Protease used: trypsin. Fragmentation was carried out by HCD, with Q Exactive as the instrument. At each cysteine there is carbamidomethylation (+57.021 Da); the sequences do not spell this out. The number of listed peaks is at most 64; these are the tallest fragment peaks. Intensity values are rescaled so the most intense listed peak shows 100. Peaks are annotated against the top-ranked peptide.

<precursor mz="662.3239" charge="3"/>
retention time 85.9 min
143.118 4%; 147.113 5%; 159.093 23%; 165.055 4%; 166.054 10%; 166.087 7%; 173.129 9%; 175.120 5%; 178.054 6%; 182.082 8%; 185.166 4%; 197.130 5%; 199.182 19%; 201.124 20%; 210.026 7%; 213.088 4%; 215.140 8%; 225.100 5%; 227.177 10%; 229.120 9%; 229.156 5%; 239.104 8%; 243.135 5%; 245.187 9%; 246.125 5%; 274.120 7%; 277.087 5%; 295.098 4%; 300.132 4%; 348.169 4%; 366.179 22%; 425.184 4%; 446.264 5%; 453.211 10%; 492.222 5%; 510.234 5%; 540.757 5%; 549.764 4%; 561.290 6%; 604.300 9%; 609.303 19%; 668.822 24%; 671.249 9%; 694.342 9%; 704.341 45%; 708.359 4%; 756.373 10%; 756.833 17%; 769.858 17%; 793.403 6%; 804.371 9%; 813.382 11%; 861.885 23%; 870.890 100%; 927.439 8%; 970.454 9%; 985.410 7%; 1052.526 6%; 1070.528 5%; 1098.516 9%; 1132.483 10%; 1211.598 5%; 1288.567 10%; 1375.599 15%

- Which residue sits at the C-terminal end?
  L/I, leucine or isoleucine.

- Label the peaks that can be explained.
  a2: 201.124
internal HS: 225.100
y2-H2O: 227.177
b2: 229.120
y2: 245.187
b3-H2O: 348.169
b3: 366.179
b4: 453.211
b5-H2O: 492.222
b5: 510.234
b12++: 604.300
b6: 609.303
b13++: 668.822
b14++: 704.341
b7: 756.373
b15++: 769.858
b16-H2O++: 804.371
b17-H2O++: 861.885
b17++: 870.890
b18++: 927.439
b11-H2O: 1052.526
b11: 1070.528

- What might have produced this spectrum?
  * DLHSGVFGGTVHEAMSDLI (prob. 0.99)

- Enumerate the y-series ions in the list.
  y2.

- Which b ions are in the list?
  b2, b3, b4, b5, b6, b7, b11, b12, b13, b14, b15, b17 and b18.